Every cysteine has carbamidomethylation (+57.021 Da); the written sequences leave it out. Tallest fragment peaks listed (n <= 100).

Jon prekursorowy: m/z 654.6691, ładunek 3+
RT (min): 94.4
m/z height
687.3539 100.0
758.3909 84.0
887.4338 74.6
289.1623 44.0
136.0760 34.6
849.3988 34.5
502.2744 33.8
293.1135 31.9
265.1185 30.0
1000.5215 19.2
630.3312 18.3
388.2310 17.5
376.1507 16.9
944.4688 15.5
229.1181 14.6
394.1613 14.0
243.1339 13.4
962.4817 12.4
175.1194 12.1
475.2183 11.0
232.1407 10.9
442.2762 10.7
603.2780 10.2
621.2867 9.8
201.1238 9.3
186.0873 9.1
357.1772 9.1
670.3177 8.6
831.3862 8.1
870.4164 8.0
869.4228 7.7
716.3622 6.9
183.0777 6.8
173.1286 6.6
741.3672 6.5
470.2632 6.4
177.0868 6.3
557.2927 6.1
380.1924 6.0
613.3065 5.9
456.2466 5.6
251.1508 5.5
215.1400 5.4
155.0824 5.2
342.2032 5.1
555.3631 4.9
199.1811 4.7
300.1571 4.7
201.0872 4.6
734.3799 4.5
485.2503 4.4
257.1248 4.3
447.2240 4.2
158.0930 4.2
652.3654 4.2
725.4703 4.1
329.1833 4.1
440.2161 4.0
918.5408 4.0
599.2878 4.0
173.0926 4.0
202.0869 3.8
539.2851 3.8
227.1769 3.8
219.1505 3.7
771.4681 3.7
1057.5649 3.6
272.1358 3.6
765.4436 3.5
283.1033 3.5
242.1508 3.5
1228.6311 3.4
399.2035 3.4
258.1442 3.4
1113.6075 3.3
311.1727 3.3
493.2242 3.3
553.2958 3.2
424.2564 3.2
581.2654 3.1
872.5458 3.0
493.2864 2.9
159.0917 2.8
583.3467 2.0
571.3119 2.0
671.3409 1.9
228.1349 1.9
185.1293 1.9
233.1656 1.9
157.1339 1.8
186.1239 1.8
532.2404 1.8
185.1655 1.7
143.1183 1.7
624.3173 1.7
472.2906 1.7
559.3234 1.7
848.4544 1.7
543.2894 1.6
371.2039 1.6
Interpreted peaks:
175.12 → y1+ +R
232.14 → y2+ +G
289.16 → y3+ +G
388.23 → y4+ +V
502.27 → y5+ +N
630.33 → y6+ +Q
687.35 → y7+ +G
758.39 → y8+ +A
887.43 → y9+ +E
1000.52 → y10+ +L
1113.61 → y11+ +L
1228.63 → y12+ +D
293.11 → b2+ +YE
394.16 → b3+ +T
621.29 → b6+ +VGA
734.38 → b7+ +L
849.40 → b8+ +D
962.48 → b9+ +L
158.09 → y1-NH3+
272.14 → y3-NH3+
371.20 → y4-NH3+
485.25 → y5-NH3+
613.31 → y6-NH3+
741.37 → y8-NH3+
869.42 → y9-H2O+
376.15 → b3-H2O+
475.22 → b4-H2O+
532.24 → b5-H2O+
603.28 → b6-H2O+
716.36 → b7-H2O+
831.39 → b8-H2O+
944.47 → b9-H2O+
1057.56 → b10-H2O+
265.12 → a2+
157.13 → int AL-CO
173.09 → int EA-CO
173.13 → int TV-CO
183.08 → int EA-H2O
185.13 → int AL
186.09 → int GQ
199.18 → int LL-CO
201.09 → int EA
201.12 → int TV
215.14 → int LE-CO
227.18 → int LL
228.13 → int VGA
229.12 → int LD
242.15 → int GAL
243.13 → int LE
257.12 → int AGQ
258.14 → int TVG
300.16 → int ALD
329.18 → int TVGA
342.20 → int LDL
357.18 → int GALD
136.08 → imm(Y)
Top hit: YETVGALDLLEAGQNVGGR
Match confidence: near certain, 99%
Theoretical neutral mass: 1960.9854 Da
Error: +0.0 ppm
Bond coverage: 15 of 18
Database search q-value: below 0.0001
Source protein: TonB-dependent receptor (Pden_2610, A1B5A3)
Organism: Paracoccus denitrificans
Neutral mass: 1960.985 Da
Order not shown by the fragments: Y1-E2, V4-A6

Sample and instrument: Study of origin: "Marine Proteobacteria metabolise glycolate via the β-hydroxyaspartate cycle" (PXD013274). The specimen is from Paracoccus denitrificans PD1222. Recorded for this sample: strain: PD1222; material: cells; time: mid-exponential phase; extract: SDS lysate, tryptic peptides (SP3). Digestion: trypsin. The peptides were measured on Q Exactive.